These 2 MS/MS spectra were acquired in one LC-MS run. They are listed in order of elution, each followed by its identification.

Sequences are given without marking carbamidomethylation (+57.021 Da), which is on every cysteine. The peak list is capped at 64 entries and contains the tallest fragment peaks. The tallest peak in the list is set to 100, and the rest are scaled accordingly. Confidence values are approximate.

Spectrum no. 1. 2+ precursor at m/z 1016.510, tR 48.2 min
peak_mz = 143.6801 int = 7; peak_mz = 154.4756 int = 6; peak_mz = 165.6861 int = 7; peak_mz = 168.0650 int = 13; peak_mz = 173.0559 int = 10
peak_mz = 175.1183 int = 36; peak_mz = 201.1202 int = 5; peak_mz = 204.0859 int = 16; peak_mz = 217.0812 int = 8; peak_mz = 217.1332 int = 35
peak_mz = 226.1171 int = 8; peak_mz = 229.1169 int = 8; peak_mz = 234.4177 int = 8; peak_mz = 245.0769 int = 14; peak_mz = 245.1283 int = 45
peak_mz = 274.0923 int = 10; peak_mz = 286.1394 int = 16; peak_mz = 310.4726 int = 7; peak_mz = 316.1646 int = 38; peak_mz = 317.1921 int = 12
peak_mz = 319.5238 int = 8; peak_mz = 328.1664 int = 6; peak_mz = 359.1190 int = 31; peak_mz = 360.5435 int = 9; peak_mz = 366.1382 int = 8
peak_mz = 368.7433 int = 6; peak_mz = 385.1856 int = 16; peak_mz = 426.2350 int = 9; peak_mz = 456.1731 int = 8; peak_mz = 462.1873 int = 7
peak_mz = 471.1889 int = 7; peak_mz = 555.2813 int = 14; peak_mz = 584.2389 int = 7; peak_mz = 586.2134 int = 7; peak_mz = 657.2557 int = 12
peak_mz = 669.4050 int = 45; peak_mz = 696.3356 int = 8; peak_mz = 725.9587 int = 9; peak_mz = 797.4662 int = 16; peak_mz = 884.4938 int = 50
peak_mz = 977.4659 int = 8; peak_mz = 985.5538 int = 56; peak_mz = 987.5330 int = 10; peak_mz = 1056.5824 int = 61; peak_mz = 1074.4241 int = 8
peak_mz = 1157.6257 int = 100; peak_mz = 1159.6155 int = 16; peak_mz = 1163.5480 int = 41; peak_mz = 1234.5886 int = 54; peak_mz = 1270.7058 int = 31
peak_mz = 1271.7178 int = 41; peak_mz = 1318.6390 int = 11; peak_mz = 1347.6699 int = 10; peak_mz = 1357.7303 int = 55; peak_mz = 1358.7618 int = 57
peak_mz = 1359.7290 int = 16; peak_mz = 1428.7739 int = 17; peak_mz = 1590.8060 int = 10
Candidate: DENPFASLTATSQPIAAAAR with an M+1 precursor, probability 90%
Modifications: none
Bonds covered: 14 of 19
Species: Homo sapiens
Measured neutral mass: 2031.005 Da (M+1 peak)
Ions assigned: y1 (175.12) | a2 (217.08) | internal PF-CO (217.13) | internal QP (226.12) | b2 (245.08) | internal PF (245.13) | internal PFA (316.16) | y3 (317.19) | b3 (359.12) | internal SQPI (426.24) | b4 (456.17) | b5-NH3 (586.21) | b6-NH3 (657.26) | y7 (669.41) | y8 (797.47) | y9 (884.49) | y10 (985.55) | y11 (1056.58) | y12 (1157.63) | y13 (1270.71) | y13 13C (1271.72) | y14 (1357.73) | y15 (1428.77)

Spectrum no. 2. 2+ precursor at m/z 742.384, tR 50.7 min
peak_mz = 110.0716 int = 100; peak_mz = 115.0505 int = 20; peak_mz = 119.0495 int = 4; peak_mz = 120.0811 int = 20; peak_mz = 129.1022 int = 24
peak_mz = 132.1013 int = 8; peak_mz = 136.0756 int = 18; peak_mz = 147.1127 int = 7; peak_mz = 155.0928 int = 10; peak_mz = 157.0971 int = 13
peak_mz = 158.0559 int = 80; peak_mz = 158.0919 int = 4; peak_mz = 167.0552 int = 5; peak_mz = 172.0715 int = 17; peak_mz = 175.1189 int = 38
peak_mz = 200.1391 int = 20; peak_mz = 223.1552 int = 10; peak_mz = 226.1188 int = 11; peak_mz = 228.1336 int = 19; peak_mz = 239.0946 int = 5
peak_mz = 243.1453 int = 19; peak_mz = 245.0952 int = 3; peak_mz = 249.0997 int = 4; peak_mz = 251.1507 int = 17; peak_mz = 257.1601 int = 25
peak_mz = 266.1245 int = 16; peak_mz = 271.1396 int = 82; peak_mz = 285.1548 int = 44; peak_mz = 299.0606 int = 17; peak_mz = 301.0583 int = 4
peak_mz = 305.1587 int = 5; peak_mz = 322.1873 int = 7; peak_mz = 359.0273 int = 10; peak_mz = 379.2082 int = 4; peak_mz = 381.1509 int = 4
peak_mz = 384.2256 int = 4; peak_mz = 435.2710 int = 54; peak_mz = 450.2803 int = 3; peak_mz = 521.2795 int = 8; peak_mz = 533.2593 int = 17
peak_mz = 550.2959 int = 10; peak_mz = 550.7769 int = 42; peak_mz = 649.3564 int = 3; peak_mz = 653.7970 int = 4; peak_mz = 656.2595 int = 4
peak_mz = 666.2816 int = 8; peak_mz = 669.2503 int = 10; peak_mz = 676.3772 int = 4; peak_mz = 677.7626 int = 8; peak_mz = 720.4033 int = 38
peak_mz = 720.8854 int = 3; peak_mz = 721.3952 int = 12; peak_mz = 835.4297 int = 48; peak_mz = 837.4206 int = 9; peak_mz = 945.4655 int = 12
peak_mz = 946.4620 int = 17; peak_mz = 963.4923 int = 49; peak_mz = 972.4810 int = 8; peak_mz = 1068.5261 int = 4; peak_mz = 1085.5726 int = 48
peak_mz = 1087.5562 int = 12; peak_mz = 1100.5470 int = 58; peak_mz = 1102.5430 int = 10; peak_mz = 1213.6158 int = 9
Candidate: (+43.01)-NLLHQDAVDLFR, probability 99%
Modifications: carbamylation on the N-terminus
Bonds covered: 10 of 11
Species: Homo sapiens
Measured neutral mass: 1482.753 Da
Ions assigned: immonium H (110.07) | immonium F (120.08) | b1 (158.06) | y1-NH3 (158.09) | y1 (175.12) | internal LH-CO (223.16) | a2 (243.15) | internal LH (251.15) | internal HQ (266.12) | b2 (271.14) | y2-NH3 (305.16) | y2 (322.19) | internal LHQ (379.21) | internal HQD (381.15) | b3 (384.23) | y3 (435.27) | b4 (521.28) | y4 (550.30) | y9++ (550.78) | y6 (720.40) | y7 (835.43) | y8-NH3 (946.46) | y8 (963.49) | y9 (1100.55)

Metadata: The origin of the sample is Homo sapiens. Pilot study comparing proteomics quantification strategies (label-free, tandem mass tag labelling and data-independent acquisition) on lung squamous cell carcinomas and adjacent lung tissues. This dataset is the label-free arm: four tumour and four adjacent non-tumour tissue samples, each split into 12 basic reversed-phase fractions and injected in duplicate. Experimental condition: material: lung tissue; clinical group: lung squamous cell carcinoma tumor; method: label-free LC-MS/MS, Q Exactive, basic reversed-phase fractionation; fraction: bRPLC fraction 12. The proteins had been digested by trypsin. Ions fragmented via HCD.